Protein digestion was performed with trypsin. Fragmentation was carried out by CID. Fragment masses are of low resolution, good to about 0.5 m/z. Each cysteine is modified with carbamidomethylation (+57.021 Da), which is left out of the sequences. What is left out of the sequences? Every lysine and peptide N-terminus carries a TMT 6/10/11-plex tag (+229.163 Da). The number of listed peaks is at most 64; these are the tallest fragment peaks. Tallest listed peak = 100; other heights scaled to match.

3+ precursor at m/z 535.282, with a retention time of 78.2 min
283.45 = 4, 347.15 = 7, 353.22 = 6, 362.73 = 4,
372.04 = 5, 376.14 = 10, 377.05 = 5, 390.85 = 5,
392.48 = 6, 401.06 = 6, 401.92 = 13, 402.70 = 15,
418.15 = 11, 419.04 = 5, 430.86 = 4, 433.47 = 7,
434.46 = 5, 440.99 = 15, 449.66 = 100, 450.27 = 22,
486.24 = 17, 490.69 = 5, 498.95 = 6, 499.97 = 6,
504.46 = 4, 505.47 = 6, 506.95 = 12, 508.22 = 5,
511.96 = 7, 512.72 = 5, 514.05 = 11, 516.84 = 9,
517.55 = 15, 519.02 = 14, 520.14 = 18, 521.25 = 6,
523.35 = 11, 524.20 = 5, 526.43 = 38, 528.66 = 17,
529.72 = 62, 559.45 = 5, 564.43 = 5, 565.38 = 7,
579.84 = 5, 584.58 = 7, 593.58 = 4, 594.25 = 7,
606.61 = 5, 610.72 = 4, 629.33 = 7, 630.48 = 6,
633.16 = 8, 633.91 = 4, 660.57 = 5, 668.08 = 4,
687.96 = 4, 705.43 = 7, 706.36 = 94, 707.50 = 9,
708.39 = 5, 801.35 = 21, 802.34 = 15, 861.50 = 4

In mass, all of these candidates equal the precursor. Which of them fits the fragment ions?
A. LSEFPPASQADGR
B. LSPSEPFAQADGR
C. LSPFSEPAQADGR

Candidate A, LSEFPPASQADGR. Matched b and y ions by option: 9 for A, 4 for B and 2 for C.

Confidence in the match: very high, 98%
Assigned peaks:
347.15	y3+
418.15	y4+
633.16	y6+
801.35	y8+
449.66	y9++
523.35	y10++
706.36	b4+
486.24	b7++
707.50	b4+ iso1